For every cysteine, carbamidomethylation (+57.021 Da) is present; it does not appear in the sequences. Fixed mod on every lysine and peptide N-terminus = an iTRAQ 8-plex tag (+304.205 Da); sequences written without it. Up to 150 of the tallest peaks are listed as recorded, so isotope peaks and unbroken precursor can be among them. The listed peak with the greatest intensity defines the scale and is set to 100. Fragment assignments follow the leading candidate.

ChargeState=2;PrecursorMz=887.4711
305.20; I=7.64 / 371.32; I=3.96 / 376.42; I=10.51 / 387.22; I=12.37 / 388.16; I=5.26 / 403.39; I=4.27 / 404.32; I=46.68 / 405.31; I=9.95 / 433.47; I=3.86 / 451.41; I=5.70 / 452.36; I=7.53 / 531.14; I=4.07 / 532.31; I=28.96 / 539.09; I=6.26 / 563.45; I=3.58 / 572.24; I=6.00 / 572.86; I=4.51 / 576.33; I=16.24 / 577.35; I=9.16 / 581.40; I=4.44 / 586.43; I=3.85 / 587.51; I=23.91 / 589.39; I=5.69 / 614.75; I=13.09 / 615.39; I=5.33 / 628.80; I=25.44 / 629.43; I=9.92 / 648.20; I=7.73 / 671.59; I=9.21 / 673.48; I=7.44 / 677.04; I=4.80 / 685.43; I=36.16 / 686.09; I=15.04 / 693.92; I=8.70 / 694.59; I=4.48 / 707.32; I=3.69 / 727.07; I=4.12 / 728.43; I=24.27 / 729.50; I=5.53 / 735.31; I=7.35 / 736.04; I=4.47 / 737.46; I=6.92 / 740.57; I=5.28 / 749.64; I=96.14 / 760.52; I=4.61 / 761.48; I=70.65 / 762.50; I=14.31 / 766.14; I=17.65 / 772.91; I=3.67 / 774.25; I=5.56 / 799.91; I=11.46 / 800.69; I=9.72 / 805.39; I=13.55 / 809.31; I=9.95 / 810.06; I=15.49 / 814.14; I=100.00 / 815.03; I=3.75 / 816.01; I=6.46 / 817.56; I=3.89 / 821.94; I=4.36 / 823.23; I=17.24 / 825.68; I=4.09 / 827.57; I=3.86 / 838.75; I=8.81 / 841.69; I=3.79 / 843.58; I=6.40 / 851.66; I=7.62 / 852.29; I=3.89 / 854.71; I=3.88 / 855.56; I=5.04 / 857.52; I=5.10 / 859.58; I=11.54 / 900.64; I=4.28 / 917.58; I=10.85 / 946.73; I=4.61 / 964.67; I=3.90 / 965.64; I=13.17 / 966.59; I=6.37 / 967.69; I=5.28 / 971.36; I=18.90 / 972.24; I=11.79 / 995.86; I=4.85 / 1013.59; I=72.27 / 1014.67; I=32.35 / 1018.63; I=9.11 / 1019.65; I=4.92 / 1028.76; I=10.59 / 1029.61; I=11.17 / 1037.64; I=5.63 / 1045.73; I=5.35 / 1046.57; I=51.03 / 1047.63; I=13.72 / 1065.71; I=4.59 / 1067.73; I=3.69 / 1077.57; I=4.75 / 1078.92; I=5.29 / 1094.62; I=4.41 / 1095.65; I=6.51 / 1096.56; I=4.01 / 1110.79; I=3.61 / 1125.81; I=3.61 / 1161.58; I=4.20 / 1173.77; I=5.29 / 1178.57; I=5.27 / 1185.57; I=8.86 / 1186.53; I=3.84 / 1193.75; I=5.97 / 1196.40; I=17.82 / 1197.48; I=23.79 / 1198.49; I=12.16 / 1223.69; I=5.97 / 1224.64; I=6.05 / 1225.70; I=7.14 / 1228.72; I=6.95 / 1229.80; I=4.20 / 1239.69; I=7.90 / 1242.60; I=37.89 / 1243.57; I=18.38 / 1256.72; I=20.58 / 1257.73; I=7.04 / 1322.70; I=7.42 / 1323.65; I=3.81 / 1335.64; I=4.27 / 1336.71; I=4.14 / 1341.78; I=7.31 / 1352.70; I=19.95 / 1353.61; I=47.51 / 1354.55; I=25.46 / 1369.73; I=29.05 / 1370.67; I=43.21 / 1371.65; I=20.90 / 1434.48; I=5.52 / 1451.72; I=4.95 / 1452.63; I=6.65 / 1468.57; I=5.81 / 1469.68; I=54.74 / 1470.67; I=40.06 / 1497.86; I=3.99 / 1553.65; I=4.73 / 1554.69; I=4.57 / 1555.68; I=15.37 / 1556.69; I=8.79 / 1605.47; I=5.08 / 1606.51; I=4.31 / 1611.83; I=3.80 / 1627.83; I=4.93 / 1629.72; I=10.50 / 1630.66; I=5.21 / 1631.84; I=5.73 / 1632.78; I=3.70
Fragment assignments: 728.43: y6, 857.52: y7, 1013.59: y8, 1185.57: y10, 1242.60: y11, 1370.67: y12, 686.09: y12 2+, 404.32: b1, 532.31: b2, 589.39: b3, 761.48: b5, 917.58: b6, 1046.57: b7, 1256.72: b9, 1369.73: b10, 685.43: b10 2+, 1497.86: b11, 749.64: b11 2+, 814.14: b12 2+, 387.22: y3-H2O, 1224.64: y11-H2O, 1353.61: y12-NH3, 629.43: b4-NH3, 1029.61: b7-NH3, 1239.69: b9-NH3, 376.42: a1, 1018.63: a7, 1228.72: a9, 1341.78: a10, 1352.70: y12-H2O or b10-NH3, 729.50: y6 M+1, 762.50: b5 M+1, 1014.67: y8 M+1, 1047.63: b7 M+1, 1186.53: y10 M+1, 1243.57: y11 M+1, 1257.73: b9 M+1, 1354.55: y12-NH3 M+1, 1371.65: y12 M+1
Interpretation: VQGGDREPLLQEE (90%)
Calculated mass: 1772.9211 Da
Precursor error: +3.7 ppm
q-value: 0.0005
Protein match: RING finger protein 112 (Rnf112, O70418)
Neutral mass: 1772.928 Da
Order not shown by the fragments: G4-D5, P8-L9

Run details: This sample is of Rattus rattus origin. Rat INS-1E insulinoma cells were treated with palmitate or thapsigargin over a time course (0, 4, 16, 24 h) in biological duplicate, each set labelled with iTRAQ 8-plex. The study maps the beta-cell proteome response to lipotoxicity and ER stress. Sample conditions: material: INS-1E insulinoma cells; strain: INS-1E. The proteins had been digested by trypsin. Acquisition details: instrument LTQ Orbitrap Velos, fragmentation CID. Fragment tolerance: 0.5 m/z.